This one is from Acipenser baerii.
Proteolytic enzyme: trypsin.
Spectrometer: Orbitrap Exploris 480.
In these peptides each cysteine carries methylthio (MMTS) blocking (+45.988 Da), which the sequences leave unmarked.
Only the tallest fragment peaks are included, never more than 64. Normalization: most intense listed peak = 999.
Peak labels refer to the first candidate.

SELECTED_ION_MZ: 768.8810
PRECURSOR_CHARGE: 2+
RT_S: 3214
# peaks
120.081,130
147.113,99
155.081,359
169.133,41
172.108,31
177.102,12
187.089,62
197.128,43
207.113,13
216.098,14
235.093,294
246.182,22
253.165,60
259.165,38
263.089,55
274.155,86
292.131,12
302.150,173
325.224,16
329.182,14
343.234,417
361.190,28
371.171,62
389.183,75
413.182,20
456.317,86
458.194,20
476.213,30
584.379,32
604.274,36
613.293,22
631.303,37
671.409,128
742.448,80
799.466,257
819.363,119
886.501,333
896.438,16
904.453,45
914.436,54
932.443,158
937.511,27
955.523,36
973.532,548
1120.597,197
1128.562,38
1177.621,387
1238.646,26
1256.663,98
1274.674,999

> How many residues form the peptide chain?
The peptide has 15 residues.

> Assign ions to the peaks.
{"147.11": "y1", "246.18": "y2", "343.23": "y3", "456.32": "y4", "584.38": "y5", "671.41": "y6", "742.45": "y7", "799.47": "y8", "886.50": "y9", "973.53": "y10", "1120.60": "y11", "1177.62": "y12", "1274.67": "y13", "263.09": "b2", "325.22": "y3-H2O", "955.52": "y10-H2O", "1256.66": "y13-H2O", "235.09": "a2", "155.08": "int(PG)", "169.13": "int(PV-CO)", "197.13": "int(PV)", "216.10": "int(SQ)", "292.13": "int(GFS)", "302.15": "int(PGF)", "329.18": "int(SQL)", "389.18": "int(PGFS)", "476.21": "int(PGFSS)", "120.08": "imm F"}

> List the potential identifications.
CLPGFSSGASQLPVK (secure)

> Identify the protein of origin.
Vitellogenin (EOD39_13742, A0A662YPA3, Acipenser ruthenus), residues 457 to 471; the same sequence is also encoded elsewhere (other genes: 3).

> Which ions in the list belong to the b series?
b2.

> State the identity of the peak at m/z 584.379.
Peak at m/z 584.379, assigned y5: the last 5 residues (QLPVK), charge 1+.

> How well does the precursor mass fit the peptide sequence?
The calculated value is m/z 768.8811, and the resulting error is -0.1 ppm.